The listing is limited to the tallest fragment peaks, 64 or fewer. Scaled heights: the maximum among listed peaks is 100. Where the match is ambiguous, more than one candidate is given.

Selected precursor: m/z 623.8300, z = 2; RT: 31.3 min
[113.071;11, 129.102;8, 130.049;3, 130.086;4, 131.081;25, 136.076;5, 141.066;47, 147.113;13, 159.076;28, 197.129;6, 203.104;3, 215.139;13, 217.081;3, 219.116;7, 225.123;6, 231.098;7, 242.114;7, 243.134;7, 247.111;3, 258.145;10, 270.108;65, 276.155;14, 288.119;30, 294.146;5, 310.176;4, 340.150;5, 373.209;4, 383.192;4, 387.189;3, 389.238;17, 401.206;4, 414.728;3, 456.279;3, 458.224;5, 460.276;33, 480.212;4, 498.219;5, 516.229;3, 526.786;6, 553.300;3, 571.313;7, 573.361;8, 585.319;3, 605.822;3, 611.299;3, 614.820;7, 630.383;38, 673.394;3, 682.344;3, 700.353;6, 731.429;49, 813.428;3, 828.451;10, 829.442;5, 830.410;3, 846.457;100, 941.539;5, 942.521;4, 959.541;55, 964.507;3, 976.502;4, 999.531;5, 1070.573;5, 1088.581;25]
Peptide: GTELDTGIALEK, probability 0.99
Mods: none
Explained intensity: 84%
Bond coverage: 10 of 11
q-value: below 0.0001
Measured neutral mass: 1245.645 Da
Order taken from the database: G1-T2
Fragment annotation: 129.102 = y1-H2O | 130.086 = y1-NH3 | 131.081 = a2 | 141.066 = b2-H2O | 147.113 = y1 | 159.076 = b2 | 203.104 = int(TE-CO) | 215.139 = int(EL-CO) | 217.081 = int(DT) | 225.123 = int(EL-H2O) | 231.098 = int(TE) | 243.134 = int(EL) | 258.145 = y2-H2O | 270.108 = b3-H2O | 276.155 = y2 | 288.119 = b3 | 373.209 = a4 | 383.192 = b4-H2O | 387.189 = int(LDTG) | 389.238 = y3 | 401.206 = b4 | 414.728 = y8-H2O++ | 460.276 = y4 | 498.219 = b5-H2O | 516.229 = b5 | 573.361 = y5 | 614.820 = precursor-H2O++ | 630.383 = y6 | 731.429 = y7 | 828.451 = y8-H2O | 846.457 = y8 | 941.539 = y9-H2O | 942.521 = y9-NH3 | 959.541 = y9 | 1070.573 = y10-H2O | 1088.581 = y10

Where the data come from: Species sampled: Scophthalmus maximus. Conditions of this sample: material: liver lipid droplets; time: 48 hours post-injection; treatment: PBS injection (control). Enzyme: trypsin. The peptide ions were fragmented by HCD; the mass spectrometer was Q Exactive HF.